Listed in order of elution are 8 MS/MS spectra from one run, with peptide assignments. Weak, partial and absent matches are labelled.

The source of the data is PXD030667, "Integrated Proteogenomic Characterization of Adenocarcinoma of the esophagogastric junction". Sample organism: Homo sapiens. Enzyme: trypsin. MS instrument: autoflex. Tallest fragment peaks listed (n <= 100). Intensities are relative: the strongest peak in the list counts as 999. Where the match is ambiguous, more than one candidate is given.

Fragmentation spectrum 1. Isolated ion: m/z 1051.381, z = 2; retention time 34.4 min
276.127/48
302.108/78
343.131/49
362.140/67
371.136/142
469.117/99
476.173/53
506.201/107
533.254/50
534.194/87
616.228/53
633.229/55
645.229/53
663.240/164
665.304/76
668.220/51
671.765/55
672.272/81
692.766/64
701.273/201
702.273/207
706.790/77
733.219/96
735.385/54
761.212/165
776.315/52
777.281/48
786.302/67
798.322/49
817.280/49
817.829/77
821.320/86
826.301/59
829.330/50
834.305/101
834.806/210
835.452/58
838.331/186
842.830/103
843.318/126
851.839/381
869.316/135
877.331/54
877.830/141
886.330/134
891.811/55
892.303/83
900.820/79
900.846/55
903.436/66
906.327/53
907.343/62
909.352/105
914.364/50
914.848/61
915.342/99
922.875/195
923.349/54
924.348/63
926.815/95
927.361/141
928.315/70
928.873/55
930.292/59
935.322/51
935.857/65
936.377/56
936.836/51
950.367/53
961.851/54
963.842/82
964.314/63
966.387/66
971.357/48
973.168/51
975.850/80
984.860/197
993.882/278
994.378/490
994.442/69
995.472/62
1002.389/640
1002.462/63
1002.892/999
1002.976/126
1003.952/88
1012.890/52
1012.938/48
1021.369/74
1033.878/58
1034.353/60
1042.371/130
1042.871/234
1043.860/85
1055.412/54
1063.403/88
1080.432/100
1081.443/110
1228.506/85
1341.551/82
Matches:
  WDS(ph)YENFNQHHEDSVD (confidence 99%)
Source protein: Tensin-2 (TNS2, Q63HR2); Organism: Homo sapiens; Peptide ends: one end was not made by the enzyme
Assignments: 1002.892 (prec-98^2 M+1); 1002.389 (prec-98^2); 851.839 (y14-98^2); 1042.871 (prec-17^2); 701.273 (y6); 984.860 (b15^2); 838.331 (y7); 761.212 (b5); 663.240 (b5-98); 371.136 (b3-98); 886.330 (b14-98^2); 1042.371 (prec-18^2); 1081.443 (y9 M+1); 909.352 (y15-98^2); 842.830 (b13-98^2); 834.305 (b12^2); 1080.432 (y9); 469.117 (b3); 733.219 (a5); 926.815 (b14-17^2); 1063.403 (y9-17); 534.194 (b4-98); 892.303 (y14-17^2); 1341.551 (y11); 975.850 (b15-18^2); 900.820 (y14^2); 302.108 (b2); 966.387 (y8); 935.857 (b15-98^2); 924.348 (b7-98); 891.811 (b13^2); 935.322 (b14^2); 777.281 (b6-98)

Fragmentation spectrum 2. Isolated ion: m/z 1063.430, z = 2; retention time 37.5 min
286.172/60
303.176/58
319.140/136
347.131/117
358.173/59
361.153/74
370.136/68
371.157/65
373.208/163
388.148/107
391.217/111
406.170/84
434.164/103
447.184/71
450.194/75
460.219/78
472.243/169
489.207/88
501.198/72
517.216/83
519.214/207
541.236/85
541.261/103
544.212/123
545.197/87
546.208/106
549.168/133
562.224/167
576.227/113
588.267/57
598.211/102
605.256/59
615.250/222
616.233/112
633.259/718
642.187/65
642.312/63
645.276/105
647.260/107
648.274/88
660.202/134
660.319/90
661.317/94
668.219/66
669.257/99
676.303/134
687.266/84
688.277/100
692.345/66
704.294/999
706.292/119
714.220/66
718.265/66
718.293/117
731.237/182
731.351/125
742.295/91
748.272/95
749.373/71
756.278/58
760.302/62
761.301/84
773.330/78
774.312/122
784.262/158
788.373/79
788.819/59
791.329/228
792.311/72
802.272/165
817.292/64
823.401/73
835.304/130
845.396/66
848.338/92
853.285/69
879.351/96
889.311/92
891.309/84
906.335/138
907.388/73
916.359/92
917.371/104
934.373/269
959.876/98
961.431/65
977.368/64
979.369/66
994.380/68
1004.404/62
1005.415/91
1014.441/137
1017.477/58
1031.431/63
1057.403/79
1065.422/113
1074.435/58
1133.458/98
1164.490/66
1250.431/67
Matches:
  GGS(ph)YSQAASSN(deam)SAQGSDVSLTA (confidence 40%)
  GGS(ph)YSQAASSNSAQGSDVSLTA at M+1 (confidence 25%)
  GGSYS(ph)QAASSNSAQGSDVSLTA at M+1 (confidence 15%)
  GGS(ph)YSQAASSNSAQ(deam)GSDVSLTA (confidence 10%)
Source protein: Putative HLA class I histocompatibility antigen, alpha chain H (HLA-H, P01893); Organism: Homo sapiens
Assignments under the best match: 704.294 (b8-98); 633.259 (b7-98); 791.329 (b9-98); 731.237 (b7); 562.224 (b6-98); 802.272 (b8); 373.208 (y4-18); 784.262 (b8-18); 1014.441 (prec-98^2); 660.202 (b6); 731.351 (y8-18); 347.131 (b4-98); 391.217 (y4); 388.148 (int QGSD); 434.164 (b5-98); 889.311 (b9); 450.194 (int YSQA); 749.373 (y8); 692.345 (y7); 714.220 (b7-17); 642.187 (b6-18); 286.172 (y3-18); 358.173 (int SQAA); 1017.477 (y11-18)

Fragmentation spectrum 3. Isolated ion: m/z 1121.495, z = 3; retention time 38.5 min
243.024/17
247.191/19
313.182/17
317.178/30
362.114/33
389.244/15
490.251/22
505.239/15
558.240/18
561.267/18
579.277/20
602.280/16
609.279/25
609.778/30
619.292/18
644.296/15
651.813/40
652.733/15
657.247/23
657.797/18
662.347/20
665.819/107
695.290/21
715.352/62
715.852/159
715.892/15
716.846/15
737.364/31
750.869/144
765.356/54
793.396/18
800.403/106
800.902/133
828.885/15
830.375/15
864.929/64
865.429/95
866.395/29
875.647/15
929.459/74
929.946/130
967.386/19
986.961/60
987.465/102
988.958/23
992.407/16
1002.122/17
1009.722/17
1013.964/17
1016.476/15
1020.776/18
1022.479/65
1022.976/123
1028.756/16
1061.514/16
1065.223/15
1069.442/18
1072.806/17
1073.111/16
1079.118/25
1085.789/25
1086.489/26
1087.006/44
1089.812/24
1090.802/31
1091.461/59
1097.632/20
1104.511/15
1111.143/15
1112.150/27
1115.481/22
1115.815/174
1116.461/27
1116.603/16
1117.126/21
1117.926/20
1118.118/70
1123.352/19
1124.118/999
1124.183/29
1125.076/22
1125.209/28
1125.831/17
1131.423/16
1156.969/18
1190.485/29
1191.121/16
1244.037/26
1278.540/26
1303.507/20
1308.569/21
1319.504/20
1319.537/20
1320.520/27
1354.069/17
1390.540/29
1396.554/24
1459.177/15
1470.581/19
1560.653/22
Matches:
  C(cam)GSGPVHISGQHLVAVEEDAES(-h2o)EDEEEEDVK (confidence 75%)
  C(cam)GSGPVHISGQHLVAVEEDAESE(-h2o)DEEEEDVK (confidence 10%)
  other (confidence 15%)
The peaks do not settle the modification site.
Source protein: Nucleophosmin (NPM1, P06748); Organism: Homo sapiens
Assignments under the best match: 1115.815 (prec-17^3); 750.869 (b15^2); 800.902 (b16^2 M+1); 1022.976 (b20^2 M+1); 665.819 (b13^2); 800.403 (b16^2); 987.465 (b19^2 M+1); 865.429 (b17^2 M+1); 929.459 (b18^2); 1022.479 (b20^2); 864.929 (b17^2); 715.352 (b14^2); 986.961 (b19^2); 1087.006 (b21^2); 362.114 (b4); 609.778 (b12^2 M+1); 1190.485 (y10); 1390.540 (y12); 609.279 (b12^2); 1115.481 (prec-18^3); 490.251 (y4); 695.290 (b7); 1319.504 (y11); 967.386 (y17^2); 619.292 (y5); 558.240 (b6); 1013.964 (b20-17^2); 992.407 (y8)

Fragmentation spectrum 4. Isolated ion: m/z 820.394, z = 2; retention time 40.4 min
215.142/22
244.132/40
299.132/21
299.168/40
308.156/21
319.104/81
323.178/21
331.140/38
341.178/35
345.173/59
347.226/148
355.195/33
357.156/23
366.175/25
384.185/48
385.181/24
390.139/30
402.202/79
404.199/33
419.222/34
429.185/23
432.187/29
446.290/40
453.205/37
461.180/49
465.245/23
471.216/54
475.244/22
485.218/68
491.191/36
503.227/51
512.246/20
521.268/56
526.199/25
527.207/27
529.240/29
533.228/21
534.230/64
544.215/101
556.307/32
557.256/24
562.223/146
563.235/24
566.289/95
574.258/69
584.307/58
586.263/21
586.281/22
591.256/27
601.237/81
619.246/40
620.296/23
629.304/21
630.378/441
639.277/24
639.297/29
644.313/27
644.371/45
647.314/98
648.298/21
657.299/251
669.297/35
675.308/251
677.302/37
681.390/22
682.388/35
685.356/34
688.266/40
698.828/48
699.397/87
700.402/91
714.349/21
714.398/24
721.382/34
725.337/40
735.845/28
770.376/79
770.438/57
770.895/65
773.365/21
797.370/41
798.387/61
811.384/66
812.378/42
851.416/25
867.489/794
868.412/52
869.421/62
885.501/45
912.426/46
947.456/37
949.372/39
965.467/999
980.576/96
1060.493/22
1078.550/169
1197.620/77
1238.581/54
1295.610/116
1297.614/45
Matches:
  TAATGC(cam)LPAS(ph)PSVSLK (confidence 99%)
Source protein: Ectoderm-neural cortex protein 1 (ENC1, O14682); Organism: Homo sapiens; Peptide ends: one end was not made by the enzyme
Assignments: 965.467 (y9); 867.489 (y9-98); 630.378 (y6); 657.299 (b7-18); 675.308 (b7); 1078.550 (y10); 347.226 (y3); 562.223 (b6); 1295.610 (y12); 544.215 (b6-18); 647.314 (a7); 980.576 (y10-98); 699.397 (y7-98); 319.104 (int TGC(cam)); 402.202 (b5); 1197.620 (y12-98); 811.384 (prec-18^2); 534.230 (a6); 345.173 (b4); 770.438 (y8-98); 1238.581 (y11); 868.412 (y8); 698.828 (y13^2); 384.185 (b5-18); 912.426 (b10-98); 797.370 (y7); 619.246 (int PAS(ph)PSV); 725.337 (y14-18^2); 446.290 (y4); 244.132 (b3); 331.140 (int GC(cam)L); 947.456 (y9-18); 685.356 (y14-98^2); 390.139 (int ATGC(cam)); 639.297 (y12-18^2); 432.187 (int TGC(cam)L); 648.298 (y12^2)

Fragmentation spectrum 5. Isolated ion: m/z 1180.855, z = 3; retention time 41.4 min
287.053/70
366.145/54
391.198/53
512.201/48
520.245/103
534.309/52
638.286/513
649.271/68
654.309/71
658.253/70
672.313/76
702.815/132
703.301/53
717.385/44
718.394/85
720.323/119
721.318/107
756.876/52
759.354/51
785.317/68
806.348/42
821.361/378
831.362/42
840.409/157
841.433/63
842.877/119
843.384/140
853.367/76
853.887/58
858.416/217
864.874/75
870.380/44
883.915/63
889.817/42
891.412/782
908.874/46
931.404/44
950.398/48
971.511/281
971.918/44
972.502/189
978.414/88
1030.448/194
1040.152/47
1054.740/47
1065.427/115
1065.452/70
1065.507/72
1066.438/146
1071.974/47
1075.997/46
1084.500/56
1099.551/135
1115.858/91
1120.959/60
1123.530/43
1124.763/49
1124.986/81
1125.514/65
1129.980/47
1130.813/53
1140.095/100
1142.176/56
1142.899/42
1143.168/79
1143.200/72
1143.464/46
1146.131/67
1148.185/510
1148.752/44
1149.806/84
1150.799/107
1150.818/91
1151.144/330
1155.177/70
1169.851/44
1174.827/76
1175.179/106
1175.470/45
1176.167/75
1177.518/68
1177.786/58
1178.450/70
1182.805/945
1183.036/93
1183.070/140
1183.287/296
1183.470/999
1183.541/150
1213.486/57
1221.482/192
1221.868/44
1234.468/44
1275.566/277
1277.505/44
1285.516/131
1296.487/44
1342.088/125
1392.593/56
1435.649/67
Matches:
  APVSSTESVIQS(ph)NTPTPPPS(ph)QPLN(deam)ETAEEESR (confidence 90%)
Source protein: Echinoderm microtubule-associated protein-like 4 (EML4, Q9HC35); Organism: Homo sapiens
Assignments: 638.286 (y11^2); 1148.185 (prec-98^3); 821.361 (y7); 971.511 (b10); 1275.566 (y11); 858.416 (b9); 1030.448 (y18^2); 1221.482 (y21^2); 840.409 (b9-18); 1066.438 (y9 M+1); 1099.551 (b11); 1285.516 (y22^2); 1342.088 (y23^2); 720.323 (y6); 1065.427 (y9); 1175.179 (prec-17^3); 520.245 (y4); 1174.827 (prec-18^3); 672.313 (b7); 654.309 (b7-18); 649.271 (y5); 391.198 (y3); 703.301 (y6-17); 759.354 (b8); 950.398 (y8); 1071.974 (y19-18^2); 931.404 (y16^2)

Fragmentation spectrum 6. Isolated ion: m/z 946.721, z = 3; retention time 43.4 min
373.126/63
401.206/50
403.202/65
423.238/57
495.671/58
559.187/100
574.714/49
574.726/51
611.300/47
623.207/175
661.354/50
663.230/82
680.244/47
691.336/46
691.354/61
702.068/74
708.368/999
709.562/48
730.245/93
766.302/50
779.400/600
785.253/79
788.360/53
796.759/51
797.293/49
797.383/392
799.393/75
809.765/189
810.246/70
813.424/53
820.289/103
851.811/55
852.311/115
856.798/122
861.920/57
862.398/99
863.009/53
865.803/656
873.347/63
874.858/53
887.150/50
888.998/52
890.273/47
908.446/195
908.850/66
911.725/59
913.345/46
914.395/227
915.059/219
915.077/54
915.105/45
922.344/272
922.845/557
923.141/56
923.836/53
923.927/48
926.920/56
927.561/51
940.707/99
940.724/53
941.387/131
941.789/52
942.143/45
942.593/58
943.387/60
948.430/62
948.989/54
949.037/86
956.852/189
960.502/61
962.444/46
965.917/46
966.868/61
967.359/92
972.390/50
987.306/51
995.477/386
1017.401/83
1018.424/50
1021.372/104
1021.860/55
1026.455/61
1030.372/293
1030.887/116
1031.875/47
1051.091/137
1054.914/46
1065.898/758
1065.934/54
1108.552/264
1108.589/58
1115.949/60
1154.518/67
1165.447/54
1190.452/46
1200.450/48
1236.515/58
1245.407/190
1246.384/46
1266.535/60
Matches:
  HETS(ph)DHEAEEPDC(cam)IISEAPTSPLGH (confidence 75%)
  HET(ph)SDHEAEEPDC(cam)IISEAPTSPLGH (confidence 25%)
The peaks do not settle the modification site.
Source protein: Dynamin-binding protein (DNMBP, Q6XZF7); Organism: Homo sapiens
Assignments under the best match: 708.368 (y7); 1065.898 (b18^2); 865.803 (b14^2); 779.400 (y8); 922.845 (b15^2 M+1); 797.383 (y15^2); 995.477 (y10); 1030.372 (b17^2); 922.344 (b15^2); 1108.552 (y11); 908.446 (y9); 1245.407 (b10); 956.852 (b16-18^2); 623.207 (b10^2); 856.798 (b14-18^2); 1021.372 (b17-18^2); 873.347 (b15-98^2); 1026.455 (y19^2); 1115.949 (b20-98^2); 423.238 (y4); 940.724 (prec-18^3); 987.306 (b8); 691.336 (y13^2); 913.345 (b15-18^2)

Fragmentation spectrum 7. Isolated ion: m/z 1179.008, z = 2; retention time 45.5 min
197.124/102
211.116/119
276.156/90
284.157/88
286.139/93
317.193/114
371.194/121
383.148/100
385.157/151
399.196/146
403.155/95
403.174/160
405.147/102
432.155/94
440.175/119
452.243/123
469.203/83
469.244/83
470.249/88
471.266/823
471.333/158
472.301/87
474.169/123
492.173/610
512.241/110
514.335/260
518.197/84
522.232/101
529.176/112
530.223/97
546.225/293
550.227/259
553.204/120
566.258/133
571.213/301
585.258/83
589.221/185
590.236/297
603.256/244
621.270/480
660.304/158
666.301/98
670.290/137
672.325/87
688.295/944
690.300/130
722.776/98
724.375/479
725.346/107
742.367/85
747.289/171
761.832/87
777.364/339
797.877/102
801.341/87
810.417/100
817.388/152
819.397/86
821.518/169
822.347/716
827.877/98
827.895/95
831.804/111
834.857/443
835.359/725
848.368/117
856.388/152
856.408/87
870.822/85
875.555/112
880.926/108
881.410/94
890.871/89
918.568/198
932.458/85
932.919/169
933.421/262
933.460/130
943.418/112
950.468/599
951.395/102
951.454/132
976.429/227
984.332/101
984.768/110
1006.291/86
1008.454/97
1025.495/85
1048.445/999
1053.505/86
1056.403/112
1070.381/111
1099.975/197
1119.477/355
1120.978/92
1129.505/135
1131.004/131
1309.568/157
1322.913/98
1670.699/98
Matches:
  SAMDSPVPASM(ox)FAPEPSS(ph)PGAAR at M+1 (confidence 90%)
  SAMDSPVPASM(ox)FAPEPS(ph)SPGAAR at M+1 (confidence 10%)
The peaks do not settle the modification site.
Source protein: GTP-binding protein 1 (GTPBP1, O00178); Organism: Homo sapiens
Assignments under the best match: 1048.445 (y10); 688.295 (b7); 471.266 (y5); 835.359 (y16^2 M+1); 822.347 (y8); 492.173 (b5); 950.468 (y10-98); 621.270 (int PASM(ox)FA); 724.375 (y8-98); 834.857 (y16^2); 1119.477 (y11); 571.213 (b6-18); 933.421 (y18^2 M+1); 976.429 (y19^2); 589.221 (b6); 932.919 (y18^2); 660.304 (a7); 856.388 (b9); 670.290 (b7-18); 1129.505 (prec-98^2); 474.169 (b5-18); 317.193 (y3); 943.418 (b10); 951.395 (y9); 405.147 (b4)

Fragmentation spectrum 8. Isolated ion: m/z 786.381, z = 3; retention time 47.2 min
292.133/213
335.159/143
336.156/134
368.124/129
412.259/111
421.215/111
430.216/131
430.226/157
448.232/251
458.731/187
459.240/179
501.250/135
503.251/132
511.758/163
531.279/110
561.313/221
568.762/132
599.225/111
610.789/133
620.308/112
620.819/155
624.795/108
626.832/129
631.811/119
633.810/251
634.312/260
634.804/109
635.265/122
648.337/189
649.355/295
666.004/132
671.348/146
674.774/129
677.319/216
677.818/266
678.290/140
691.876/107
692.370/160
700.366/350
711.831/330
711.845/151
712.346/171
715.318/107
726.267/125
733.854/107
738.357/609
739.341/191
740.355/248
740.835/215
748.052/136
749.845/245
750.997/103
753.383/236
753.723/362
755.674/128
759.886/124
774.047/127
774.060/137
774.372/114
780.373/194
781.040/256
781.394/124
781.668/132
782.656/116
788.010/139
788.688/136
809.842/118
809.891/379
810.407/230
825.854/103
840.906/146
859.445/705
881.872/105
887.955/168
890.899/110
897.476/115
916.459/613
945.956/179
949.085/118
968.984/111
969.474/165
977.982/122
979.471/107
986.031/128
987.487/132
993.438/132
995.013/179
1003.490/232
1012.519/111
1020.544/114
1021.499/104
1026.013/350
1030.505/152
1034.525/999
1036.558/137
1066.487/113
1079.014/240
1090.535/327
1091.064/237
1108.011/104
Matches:
  S(ph)ISLTRPGSSSLSSGPNSILC(cam)R at M+1 (confidence 65%)
  SIS(ph)LTRPGSSSLSSGPNSILC(cam)R at M+1 (confidence 30%)
The peaks do not settle the modification site.
Source protein: Pleckstrin homology domain-containing family A member 2 (PLEKHA2, Q9HB19); Organism: Homo sapiens
Assignments under the best match: 859.445 (y7); 916.459 (y8); 738.357 (b6); 809.891 (y16^2); 753.723 (prec-98^3 M+1); 700.366 (b15-98^2); 711.831 (b14-18^2); 1090.535 (y10); 677.818 (b13^2 M+1); 634.312 (b12^2 M+1); 633.810 (b12^2); 448.232 (y3); 740.355 (b15-18^2); 753.383 (prec-98^3); 1003.490 (y9); 561.313 (y4); 677.319 (b13^2); 740.835 (b15-17^2); 780.373 (prec-17^3); 648.337 (y5); 458.731 (y8^2); 945.956 (b19-18^2); 995.013 (y19^2); 887.955 (y17^2); 430.226 (y7^2); 568.762 (b11-17^2); 368.124 (b3); 1066.487 (b10); 421.215 (y7-18^2); 624.795 (b12-18^2); 979.471 (b9)